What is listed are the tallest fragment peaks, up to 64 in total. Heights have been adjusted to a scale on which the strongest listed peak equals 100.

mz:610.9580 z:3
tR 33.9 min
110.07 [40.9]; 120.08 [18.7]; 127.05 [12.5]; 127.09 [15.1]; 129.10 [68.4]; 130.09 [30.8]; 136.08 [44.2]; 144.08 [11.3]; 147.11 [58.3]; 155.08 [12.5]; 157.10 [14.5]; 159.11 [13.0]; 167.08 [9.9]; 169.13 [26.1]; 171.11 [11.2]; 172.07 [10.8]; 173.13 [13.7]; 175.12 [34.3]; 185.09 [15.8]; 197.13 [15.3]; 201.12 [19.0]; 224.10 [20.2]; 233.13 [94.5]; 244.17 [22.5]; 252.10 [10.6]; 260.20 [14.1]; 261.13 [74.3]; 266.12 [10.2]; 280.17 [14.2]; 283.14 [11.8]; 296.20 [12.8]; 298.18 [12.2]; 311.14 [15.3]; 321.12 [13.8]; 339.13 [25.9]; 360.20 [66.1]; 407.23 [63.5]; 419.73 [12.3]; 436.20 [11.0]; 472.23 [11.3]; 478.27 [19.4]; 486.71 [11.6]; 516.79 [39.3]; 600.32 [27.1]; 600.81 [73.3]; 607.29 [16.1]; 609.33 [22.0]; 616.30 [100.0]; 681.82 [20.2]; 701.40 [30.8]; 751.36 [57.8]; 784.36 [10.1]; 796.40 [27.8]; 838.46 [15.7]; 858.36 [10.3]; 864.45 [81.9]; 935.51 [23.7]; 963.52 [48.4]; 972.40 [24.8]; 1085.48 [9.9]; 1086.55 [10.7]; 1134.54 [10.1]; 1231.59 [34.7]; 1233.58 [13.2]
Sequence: NGPSLMPGGSHGAYMNIK
Conf.: 90%
Modifications: none | Molecular formula: C78H123N23O24S2 | Bonds covered: 7 of 17 | Precursor neutral mass: 1829.852 Da | Residues whose order the peaks leave open: N1-G2, P3-L5, G8-H11, G12-N16
Interpreted peaks: 147.11 [y1] | 260.20 [y2] | 796.40 [y7] | 1134.54 [y11] | 1231.59 [y12] | 616.30 [y12++] | 681.82 [y13++] | 172.07 [b2] | 129.10 [y1-H2O] | 130.09 [y1-NH3] | 607.29 [y12-H2O++] | 252.10 [b3-NH3] | 339.13 [b4-NH3] | 144.08 [a2] | 280.17 [PSL-H2O internal] | 298.18 [PSL internal] | 436.20 [PGGSH internal] | 110.07 [immonium H] | 136.08 [immonium Y]

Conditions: Proteins were subjected to digestion with trypsin. Fragmentation | HCD.